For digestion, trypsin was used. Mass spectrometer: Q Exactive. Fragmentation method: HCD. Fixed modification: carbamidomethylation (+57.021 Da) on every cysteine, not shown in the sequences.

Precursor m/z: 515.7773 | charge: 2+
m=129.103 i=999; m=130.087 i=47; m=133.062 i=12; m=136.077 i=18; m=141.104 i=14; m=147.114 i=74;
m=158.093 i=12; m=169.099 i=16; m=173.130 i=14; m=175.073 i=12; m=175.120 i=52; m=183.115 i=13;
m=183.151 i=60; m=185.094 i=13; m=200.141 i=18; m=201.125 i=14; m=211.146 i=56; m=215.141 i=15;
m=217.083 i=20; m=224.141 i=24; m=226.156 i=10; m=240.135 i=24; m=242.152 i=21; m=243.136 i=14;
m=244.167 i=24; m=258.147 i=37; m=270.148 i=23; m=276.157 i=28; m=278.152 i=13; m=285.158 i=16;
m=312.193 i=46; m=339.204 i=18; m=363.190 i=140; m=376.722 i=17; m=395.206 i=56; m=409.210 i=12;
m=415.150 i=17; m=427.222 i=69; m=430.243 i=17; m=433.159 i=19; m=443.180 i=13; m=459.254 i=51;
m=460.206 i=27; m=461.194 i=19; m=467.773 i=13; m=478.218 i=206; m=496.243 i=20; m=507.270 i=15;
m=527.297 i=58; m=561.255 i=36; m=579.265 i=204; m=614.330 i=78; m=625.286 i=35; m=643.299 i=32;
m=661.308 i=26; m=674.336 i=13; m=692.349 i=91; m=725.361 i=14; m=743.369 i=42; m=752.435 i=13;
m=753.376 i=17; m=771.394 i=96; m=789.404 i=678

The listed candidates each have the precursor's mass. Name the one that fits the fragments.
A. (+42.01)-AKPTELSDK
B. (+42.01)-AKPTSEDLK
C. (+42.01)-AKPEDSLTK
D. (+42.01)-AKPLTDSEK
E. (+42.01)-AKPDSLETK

Answer: D

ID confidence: 0.99
Peak labels:
ion	m/z
y1	147.114
y2	276.157
y3	363.190
y4	478.218
y5	579.265
y6	692.349
y7	789.404
y7^2+	395.206
y8^2+	459.254
b2	242.152
b3	339.204
y1-H2O	129.103
y1-NH3	130.087
y2-H2O	258.147
y4-H2O	460.206
y4-NH3	461.194
y5-H2O	561.255
y6-H2O	674.336
y7-H2O	771.394
b2-H2O	224.141
parent-NH3^2+	507.270
PL-CO internal	183.151
PL internal	211.146
LT internal	215.141
TD internal	217.083
KP internal	226.156
PLT internal	312.193
PLTD internal	427.222
TDSE internal	433.159
PLTDSE internal	643.299